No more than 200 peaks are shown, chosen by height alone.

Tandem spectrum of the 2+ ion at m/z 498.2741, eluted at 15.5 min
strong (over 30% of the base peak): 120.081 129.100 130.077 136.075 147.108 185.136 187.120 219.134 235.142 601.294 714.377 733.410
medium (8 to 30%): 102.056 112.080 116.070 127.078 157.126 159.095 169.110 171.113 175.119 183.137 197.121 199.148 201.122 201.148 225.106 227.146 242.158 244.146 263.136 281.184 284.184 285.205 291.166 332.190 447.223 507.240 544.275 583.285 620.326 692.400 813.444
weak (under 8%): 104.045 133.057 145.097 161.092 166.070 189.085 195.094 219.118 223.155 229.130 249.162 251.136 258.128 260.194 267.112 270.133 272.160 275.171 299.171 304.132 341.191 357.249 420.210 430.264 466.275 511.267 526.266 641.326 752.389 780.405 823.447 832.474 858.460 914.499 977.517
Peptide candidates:
#1 YVILSESGK | 0.99
Modifications: none
Calculated monoisotopic mass: 994.5335 Da
Error: +0.1 ppm
Matched intensity: 22%
Backbone bonds with an ion: 6 of 8
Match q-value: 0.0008
Measured neutral mass: 994.534 Da
Residues whose order the peaks leave open: S7-K9
Peak annotations: immonium E at 102.06; immonium Y at 136.08; a_2 at 235.14; b_2 at 263.14; y_3 at 291.17; y_4 at 420.21; y_5 at 507.24; y_6 at 620.33; y_7 at 733.41; y_8 at 832.47

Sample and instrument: Enzyme: trypsin.